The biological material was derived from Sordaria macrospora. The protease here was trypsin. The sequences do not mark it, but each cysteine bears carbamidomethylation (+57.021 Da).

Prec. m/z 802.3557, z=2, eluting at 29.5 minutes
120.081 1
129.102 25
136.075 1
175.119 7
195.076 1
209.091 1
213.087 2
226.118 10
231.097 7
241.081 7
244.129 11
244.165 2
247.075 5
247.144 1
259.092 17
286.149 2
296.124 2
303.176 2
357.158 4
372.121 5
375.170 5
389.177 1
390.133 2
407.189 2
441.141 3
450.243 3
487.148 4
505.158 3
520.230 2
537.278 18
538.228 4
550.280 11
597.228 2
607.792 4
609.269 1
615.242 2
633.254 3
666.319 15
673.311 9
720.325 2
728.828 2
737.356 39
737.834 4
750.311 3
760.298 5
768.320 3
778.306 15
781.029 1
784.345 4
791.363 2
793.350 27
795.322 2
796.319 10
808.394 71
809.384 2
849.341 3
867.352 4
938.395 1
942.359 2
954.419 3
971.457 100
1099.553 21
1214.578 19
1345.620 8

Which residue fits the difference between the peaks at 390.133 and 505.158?
Gap 115.025: aspartate (D), residue mass 115.027.

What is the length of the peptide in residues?
13 amino acid residues.

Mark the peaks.
  175.119 y1+
  303.176 y2+
  450.243 y3+
  537.278 y4+
  666.319 y5+
  737.356 y6+
  808.394 y7+
  971.457 y8+
  1099.553 y9+
  550.280 y9++
  1214.578 y10+
  607.792 y10++
  1345.620 y11+
  673.311 y11++
  737.834 y12++
  259.092 b2+
  390.133 b3+
  505.158 b4+
  633.254 b5+
  796.319 b6+
  867.352 b7+
  938.395 b8+
  286.149 y2-NH3+
  720.325 y6-NH3+
  791.363 y7-NH3+
  728.828 y12-H2O++
  241.081 b2-H2O+
  372.121 b3-H2O+
  487.148 b4-H2O+
  615.242 b5-H2O+
  778.306 b6-H2O+
  849.341 b7-H2O+
  231.097 a2+
  768.320 a6+
  793.350 precursor-H2O++
  244.129 internal-DK
  247.075 internal-MD
  375.170 internal-MDK
  407.189 internal-DKY
  120.081 imm. F
  136.075 imm. Y

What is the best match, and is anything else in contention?
EEMDKYAAESFQR (confident, 99%)

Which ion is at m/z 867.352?
m/z 867.352 represents b7+, namely the first 7 residues (EEMDKYA), charge 1+.

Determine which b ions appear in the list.
b2, b3, b4, b5, b6, b7 and b8.

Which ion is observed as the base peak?
mz=971.457; ion=y8+; description=the last 8 residues (YAAESFQR), charge 1+